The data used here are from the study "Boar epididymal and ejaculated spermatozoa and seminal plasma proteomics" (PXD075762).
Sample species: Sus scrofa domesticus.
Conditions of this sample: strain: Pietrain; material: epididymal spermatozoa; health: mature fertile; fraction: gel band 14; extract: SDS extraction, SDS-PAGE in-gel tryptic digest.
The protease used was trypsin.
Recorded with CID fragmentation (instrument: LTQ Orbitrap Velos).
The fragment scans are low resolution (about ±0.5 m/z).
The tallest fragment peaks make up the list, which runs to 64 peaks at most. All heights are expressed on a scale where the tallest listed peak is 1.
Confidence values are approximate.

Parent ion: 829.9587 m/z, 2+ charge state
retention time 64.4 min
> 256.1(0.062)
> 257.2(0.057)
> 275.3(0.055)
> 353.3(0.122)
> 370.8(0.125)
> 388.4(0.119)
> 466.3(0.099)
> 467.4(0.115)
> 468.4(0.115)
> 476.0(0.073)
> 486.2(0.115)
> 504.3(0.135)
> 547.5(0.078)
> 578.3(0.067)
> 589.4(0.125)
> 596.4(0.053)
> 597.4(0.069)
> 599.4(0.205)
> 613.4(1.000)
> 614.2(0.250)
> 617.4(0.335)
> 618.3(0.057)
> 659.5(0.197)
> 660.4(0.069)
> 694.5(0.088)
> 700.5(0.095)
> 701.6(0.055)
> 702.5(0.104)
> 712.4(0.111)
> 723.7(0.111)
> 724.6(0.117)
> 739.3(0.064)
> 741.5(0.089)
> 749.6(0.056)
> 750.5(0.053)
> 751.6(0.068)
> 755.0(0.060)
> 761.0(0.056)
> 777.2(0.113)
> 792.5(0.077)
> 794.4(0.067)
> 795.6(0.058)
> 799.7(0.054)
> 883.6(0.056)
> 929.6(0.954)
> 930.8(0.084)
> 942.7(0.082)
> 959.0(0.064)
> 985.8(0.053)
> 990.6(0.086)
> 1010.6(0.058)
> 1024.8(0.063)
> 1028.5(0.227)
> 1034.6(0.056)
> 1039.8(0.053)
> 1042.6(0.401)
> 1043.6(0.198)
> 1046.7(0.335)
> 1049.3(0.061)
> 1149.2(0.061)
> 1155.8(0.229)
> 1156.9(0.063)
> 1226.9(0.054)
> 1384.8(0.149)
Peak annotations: y2 +QK at 275.3 | y3 +I at 388.4 | y5 +PQ at 613.4 | y6 +Q at 741.5 | y8 +TS at 929.6 | y9 +L at 1042.6 | y10 +L at 1155.8 | y10^2 at 578.3 | y11 +A at 1226.9 | b5 at 504.3 | b6 +L at 617.4 | b10 at 1046.7 | b13 +PQI at 1384.8 | y5-NH3 at 596.4 | y9-H2O at 1024.8 | b5-H2O at 486.2 | b6-H2O at 599.4 | b10-H2O at 1028.5 | a6 at 589.4 | a7 at 702.5 | b6 isotope at 618.3 | y9 isotope at 1043.6 | y10 isotope at 1156.9
Leading candidate: PSFTALLTSQPQIQK, near certain, 99%
Modifications: none
Elemental formula: C75H123N19O23
Mass error: -0.6 ppm
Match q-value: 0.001
Measured neutral mass: 1657.903 Da